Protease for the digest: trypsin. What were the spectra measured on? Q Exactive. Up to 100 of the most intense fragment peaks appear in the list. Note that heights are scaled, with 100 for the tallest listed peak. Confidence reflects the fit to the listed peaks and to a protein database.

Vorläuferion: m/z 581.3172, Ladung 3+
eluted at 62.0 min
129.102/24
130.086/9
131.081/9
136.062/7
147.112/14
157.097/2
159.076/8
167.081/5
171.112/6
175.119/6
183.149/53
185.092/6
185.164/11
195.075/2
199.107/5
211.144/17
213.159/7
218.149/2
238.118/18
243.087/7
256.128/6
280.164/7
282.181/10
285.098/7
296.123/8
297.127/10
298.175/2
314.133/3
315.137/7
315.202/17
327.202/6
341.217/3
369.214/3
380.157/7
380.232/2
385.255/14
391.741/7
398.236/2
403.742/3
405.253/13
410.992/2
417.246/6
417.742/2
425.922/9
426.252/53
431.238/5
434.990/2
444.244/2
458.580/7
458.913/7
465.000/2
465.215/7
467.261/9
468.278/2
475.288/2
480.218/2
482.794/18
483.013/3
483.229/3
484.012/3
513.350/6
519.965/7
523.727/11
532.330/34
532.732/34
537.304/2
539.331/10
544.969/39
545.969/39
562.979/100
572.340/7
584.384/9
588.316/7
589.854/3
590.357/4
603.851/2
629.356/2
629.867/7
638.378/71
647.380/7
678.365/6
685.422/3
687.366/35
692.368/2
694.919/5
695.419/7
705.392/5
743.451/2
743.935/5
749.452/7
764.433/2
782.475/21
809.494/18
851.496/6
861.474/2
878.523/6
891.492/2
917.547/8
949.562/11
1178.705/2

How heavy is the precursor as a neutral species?
Multiplying (m/z − 1.00728) by 3 gives a neutral mass of 1740.930 Da.

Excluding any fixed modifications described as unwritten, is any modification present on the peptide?
Yes: phosphorylation on S9.

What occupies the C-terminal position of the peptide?
R, that is, arginine.

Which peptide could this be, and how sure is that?
ASPLPTKAS[Phospho]PQAKPLR, secure, 99%

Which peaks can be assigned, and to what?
{"638.378": "y12-H3PO4++", "687.366": "y12++", "809.494": "y7", "238.118": "b3-H2O", "385.255": "y3", "405.253": "y7++", "949.562": "y9-H3PO4", "539.331": "y10-H3PO4++", "584.384": "y5", "131.081": "a2", "159.076": "b2", "695.419": "y13-H3PO4++ M+1", "280.164": "int SPL-H2O", "588.316": "y10++", "878.523": "y8-H3PO4", "256.128": "b3", "513.350": "y4", "678.365": "y12-H2O++", "175.119": "y1", "327.202": "int PTK", "694.919": "y13-H3PO4++", "369.214": "b4", "341.217": "a4", "589.854": "y11-H3PO4++", "298.175": "int SPL", "398.236": "int PTKA", "475.288": "y9-H3PO4++", "743.451": "y14-H3PO4++", "1178.705": "y11-H3PO4"}

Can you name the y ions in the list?
y1, y3, y4, y5, y7, y10 and y12.

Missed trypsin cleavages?
1: after K7.

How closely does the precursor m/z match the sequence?
The computed m/z is 581.3169; the error is therefore +0.6 ppm.

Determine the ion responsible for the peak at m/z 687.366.
Ion y12++ is the peak at m/z 687.366: the last 12 residues (PTKASPQAKPLR), charge 2+.